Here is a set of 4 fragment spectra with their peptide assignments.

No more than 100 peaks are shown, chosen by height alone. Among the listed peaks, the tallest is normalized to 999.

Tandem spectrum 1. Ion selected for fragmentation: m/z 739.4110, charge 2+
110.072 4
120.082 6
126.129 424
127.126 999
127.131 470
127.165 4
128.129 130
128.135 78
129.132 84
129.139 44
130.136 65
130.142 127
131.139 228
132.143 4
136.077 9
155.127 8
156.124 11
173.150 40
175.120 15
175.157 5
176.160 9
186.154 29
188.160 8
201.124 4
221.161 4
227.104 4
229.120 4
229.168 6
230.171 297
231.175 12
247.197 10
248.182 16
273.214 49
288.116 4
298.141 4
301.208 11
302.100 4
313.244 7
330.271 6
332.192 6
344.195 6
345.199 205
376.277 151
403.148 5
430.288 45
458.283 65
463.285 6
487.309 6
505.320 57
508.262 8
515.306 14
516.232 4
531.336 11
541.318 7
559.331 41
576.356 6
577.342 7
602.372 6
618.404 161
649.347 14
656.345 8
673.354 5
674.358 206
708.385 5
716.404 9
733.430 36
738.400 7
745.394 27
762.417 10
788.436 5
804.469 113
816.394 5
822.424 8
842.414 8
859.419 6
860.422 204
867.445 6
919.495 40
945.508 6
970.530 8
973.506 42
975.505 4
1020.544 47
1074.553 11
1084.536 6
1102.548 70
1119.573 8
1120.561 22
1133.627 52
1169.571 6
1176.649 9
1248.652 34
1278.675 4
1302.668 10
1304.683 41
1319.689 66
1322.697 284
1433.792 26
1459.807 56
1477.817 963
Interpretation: (tmt)-DLTDADLEK(tmt)
Estimated confidence: 0.99
Modifications: a TMT 6/10/11-plex tag on the N-terminus and a TMT 6/10/11-plex tag on K9; Chemical formula: C58[13C]8H110N12[15N]2O23; Organism: Cupriavidus necator; Measured neutral mass: 1476.807 Da
Ions assigned:
| m/z | ion |
|---|---|
| 126.129 | reporter |
| 127.126 | reporter |
| 127.131 | reporter |
| 128.129 | reporter |
| 128.135 | reporter |
| 129.132 | reporter |
| 129.139 | reporter |
| 130.136 | reporter |
| 130.142 | reporter |
| 131.139 | reporter |
| 132.143 | reporter iso1 |
| 201.124 | internal DL-CO |
| 229.120 | internal DL |
| 230.171 | cleaved tag |
| 231.175 | cleaved tag iso1 |
| 302.100 | internal DAD |
| 345.199 | b_1 |
| 376.277 | y_1 |
| 403.148 | internal TDAD |
| 430.288 | a_2 |
| 458.283 | b_2 |
| 487.309 | y_2-H2O |
| 505.320 | y_2 |
| 531.336 | a_3 |
| 541.318 | b_3-H2O |
| 559.331 | b_3 |
| 618.404 | y_3 |
| 656.345 | b_4-H2O |
| 674.358 | b_4 |
| 716.404 | y_4-NH3 |
| 733.430 | y_4 |
| 745.394 | b_5 |
| 804.469 | y_5 |
| 842.414 | b_6-H2O |
| 860.422 | b_6 |
| 919.495 | y_6 |
| 945.508 | a_7 |
| 973.506 | b_7 |
| 1020.544 | y_7 |
| 1074.553 | a_8 |
| 1084.536 | b_8-H2O |
| 1102.548 | b_8 |
| 1133.627 | y_8 |
| 1477.817 | p |

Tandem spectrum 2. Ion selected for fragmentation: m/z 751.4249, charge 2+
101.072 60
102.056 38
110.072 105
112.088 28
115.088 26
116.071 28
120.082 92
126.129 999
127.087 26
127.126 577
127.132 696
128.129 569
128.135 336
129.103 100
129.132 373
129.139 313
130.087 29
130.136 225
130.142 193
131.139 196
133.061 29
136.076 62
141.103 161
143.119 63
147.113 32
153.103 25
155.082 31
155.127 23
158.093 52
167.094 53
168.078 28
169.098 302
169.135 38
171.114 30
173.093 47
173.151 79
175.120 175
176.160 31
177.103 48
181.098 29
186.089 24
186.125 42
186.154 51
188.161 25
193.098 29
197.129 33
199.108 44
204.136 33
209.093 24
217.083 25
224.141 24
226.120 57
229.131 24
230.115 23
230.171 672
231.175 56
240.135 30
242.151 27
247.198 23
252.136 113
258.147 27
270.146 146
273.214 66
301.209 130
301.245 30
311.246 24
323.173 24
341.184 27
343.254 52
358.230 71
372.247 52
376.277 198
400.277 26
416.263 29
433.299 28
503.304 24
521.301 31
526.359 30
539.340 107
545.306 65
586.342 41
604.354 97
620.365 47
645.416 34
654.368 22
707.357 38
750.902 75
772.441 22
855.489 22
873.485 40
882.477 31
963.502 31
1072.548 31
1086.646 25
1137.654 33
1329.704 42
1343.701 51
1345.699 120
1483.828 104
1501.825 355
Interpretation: (tmt)-QYVIDDYK(tmt)
Estimated confidence: 0.90
Modifications: a TMT 6/10/11-plex tag on the N-terminus and a TMT 6/10/11-plex tag on K8; Chemical formula: C64[13C]8H110N12[15N]2O20; Organism: Cupriavidus necator; Measured neutral mass: 1500.835 Da
Ions assigned:
| m/z | ion |
|---|---|
| 101.072 | imm Q |
| 126.129 | reporter |
| 127.126 | reporter |
| 127.132 | reporter |
| 128.129 | reporter |
| 128.135 | reporter |
| 129.132 | reporter |
| 129.139 | reporter |
| 130.136 | reporter |
| 130.142 | reporter |
| 131.139 | reporter |
| 136.076 | imm Y |
| 230.171 | cleaved tag |
| 231.175 | cleaved tag iso1 |
| 358.230 | b_1 |
| 376.277 | y_1 |
| 539.340 | y_2 |
| 620.365 | b_3 |
| 654.368 | y_3 |
| 882.477 | y_5 |
| 963.502 | b_6 |

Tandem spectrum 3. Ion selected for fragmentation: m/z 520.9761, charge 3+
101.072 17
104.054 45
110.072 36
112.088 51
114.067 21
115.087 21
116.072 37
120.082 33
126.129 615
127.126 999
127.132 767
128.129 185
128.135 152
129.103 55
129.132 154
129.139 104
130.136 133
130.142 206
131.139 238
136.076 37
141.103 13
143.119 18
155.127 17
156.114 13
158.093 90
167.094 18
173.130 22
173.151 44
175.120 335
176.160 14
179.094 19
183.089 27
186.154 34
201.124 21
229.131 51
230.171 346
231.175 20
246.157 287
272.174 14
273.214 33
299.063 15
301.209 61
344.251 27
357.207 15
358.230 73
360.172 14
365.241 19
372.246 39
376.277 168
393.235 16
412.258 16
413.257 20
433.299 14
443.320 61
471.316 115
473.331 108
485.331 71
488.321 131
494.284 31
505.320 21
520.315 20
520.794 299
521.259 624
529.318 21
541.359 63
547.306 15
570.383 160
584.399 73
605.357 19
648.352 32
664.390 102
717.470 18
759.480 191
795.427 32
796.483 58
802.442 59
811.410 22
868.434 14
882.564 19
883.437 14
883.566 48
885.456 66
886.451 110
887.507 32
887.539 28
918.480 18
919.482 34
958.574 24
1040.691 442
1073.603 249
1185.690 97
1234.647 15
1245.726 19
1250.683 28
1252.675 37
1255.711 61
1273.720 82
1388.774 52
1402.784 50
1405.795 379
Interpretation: (tmt)-GK(tmt)DQADLSIR
Estimated confidence: 0.99
Modifications: a TMT 6/10/11-plex tag on the N-terminus and a TMT 6/10/11-plex tag on K2; Chemical formula: C61[13C]8H119N17[15N]2O21; Measured neutral mass: 1559.906 Da
Ions assigned:
| m/z | ion |
|---|---|
| 101.072 | imm Q |
| 112.088 | imm R-NH3 |
| 126.129 | reporter |
| 127.126 | reporter |
| 127.132 | reporter |
| 128.129 | reporter |
| 128.135 | reporter |
| 129.132 | reporter |
| 129.139 | reporter |
| 130.136 | reporter |
| 130.142 | reporter |
| 131.139 | reporter |
| 158.093 | y_1-NH3 |
| 175.120 | y_1 |
| 230.171 | cleaved tag |
| 231.175 | cleaved tag iso1 |
| 488.321 | y_4 |
| 759.480 | b_3 |
| 802.442 | y_7 |
| 887.539 | b_4 |
| 958.574 | b_5 |
| 1073.603 | b_6 |
| 1245.726 | a_8 |
| 1255.711 | b_8-H2O |
| 1273.720 | b_8 |

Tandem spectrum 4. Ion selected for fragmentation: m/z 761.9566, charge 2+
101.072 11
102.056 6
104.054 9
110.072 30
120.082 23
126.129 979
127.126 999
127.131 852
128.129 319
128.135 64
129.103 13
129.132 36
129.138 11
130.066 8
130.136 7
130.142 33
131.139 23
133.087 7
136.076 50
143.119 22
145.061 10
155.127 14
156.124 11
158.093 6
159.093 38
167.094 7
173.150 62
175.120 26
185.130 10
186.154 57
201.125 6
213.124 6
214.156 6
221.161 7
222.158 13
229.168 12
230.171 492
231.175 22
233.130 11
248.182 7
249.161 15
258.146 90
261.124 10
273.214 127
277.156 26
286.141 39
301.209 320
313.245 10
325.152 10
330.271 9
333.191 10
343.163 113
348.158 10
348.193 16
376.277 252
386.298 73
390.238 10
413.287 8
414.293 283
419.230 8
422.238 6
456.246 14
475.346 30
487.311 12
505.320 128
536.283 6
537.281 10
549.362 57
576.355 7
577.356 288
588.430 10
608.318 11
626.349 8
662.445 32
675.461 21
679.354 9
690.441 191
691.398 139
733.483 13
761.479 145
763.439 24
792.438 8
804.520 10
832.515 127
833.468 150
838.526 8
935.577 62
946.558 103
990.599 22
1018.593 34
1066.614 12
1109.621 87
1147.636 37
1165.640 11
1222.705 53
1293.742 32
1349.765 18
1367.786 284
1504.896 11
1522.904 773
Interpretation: (tmt)-ALYLAAWEK(tmt)
Estimated confidence: 0.99
Modifications: a TMT 6/10/11-plex tag on the N-terminus and a TMT 6/10/11-plex tag on K9; Chemical formula: C68[13C]8H117N13[15N]2O17; Organism: Cupriavidus necator; Measured neutral mass: 1521.899 Da
Ions assigned:
| m/z | ion |
|---|---|
| 102.056 | imm E |
| 126.129 | reporter |
| 127.126 | reporter |
| 127.131 | reporter |
| 128.129 | reporter |
| 128.135 | reporter |
| 129.132 | reporter |
| 129.138 | reporter |
| 130.136 | reporter |
| 130.142 | reporter |
| 131.139 | reporter |
| 136.076 | imm Y |
| 159.093 | imm W |
| 185.130 | internal LA |
| 230.171 | cleaved tag |
| 231.175 | cleaved tag iso1 |
| 249.161 | internal LY-CO |
| 273.214 | a_1 |
| 277.156 | internal LY |
| 301.209 | b_1 |
| 348.193 | internal YLA |
| 376.277 | y_1 |
| 386.298 | a_2 |
| 390.238 | internal LYL |
| 414.293 | b_2 |
| 419.230 | internal YLAA |
| 487.311 | y_2-H2O |
| 505.320 | y_2 |
| 549.362 | a_3 |
| 577.356 | b_3 |
| 662.445 | a_4 |
| 690.441 | b_4 |
| 691.398 | y_3 |
| 804.520 | a_6 |
| 832.515 | b_6 |
| 833.468 | y_5 |
| 946.558 | y_6 |
| 990.599 | a_7 |
| 1018.593 | b_7 |
| 1109.621 | y_7 |
| 1147.636 | b_8 |
| 1222.705 | y_8 |
| 1522.904 | p |

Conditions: Material from Cupriavidus necator H16 was analysed. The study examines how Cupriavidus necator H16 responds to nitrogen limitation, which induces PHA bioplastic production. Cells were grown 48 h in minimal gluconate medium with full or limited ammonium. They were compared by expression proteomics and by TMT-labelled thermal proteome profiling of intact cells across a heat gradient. The peptides result from digestion with trypsin. MS used: Q Exactive. The peak lists were processed by MaxQuant, which moves fragments of known charge to their 1+ m/z.